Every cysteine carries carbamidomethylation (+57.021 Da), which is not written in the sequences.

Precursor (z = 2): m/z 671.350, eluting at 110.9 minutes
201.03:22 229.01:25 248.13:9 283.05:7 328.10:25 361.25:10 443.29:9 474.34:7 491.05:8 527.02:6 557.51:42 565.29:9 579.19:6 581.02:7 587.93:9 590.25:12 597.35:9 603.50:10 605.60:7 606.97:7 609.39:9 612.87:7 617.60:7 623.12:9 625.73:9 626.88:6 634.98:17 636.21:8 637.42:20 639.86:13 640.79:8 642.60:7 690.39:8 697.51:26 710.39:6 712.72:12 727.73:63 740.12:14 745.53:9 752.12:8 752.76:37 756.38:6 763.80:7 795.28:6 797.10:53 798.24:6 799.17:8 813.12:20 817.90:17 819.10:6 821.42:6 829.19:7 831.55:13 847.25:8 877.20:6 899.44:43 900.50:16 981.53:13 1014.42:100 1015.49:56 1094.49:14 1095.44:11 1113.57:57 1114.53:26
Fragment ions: {"a2": 201.03, "b2": 229.01, "y2": 248.13, "b3": 328.10, "y3": 361.25, "b4": 443.29, "y4": 474.34, "y9++": 557.51, "b5": 590.25, "y5": 637.42, "y7": 899.44, "y7 13C": 900.50, "b8": 981.53, "y8": 1014.42, "y8 13C": 1015.49, "b9": 1094.49, "b9 13C": 1095.44, "y9": 1113.57, "y9 13C": 1114.53}
Candidates, best first:
1) DLVDFDYLITK, 0.99
Mods: none
Chemical formula: C63H96N12O20
Calculated mass: 1340.6864 Da
Explained intensity: 49%
Bond coverage: 8 of 10
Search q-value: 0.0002
Organism: Schizosaccharomyces pombe
Neutral mass: 1340.685 Da

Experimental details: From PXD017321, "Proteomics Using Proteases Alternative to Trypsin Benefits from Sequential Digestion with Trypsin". Organism: Schizosaccharomyces pombe OY26. Recorded for this sample: strain: oy26; material: whole cell lysate; extract: in-gel digest with AspN. Proteins were proteolysed with Asp-N. Note that the data were acquired on LTQ Orbitrap Elite with CID fragmentation. Fragment masses are of low resolution, good to about 0.5 m/z.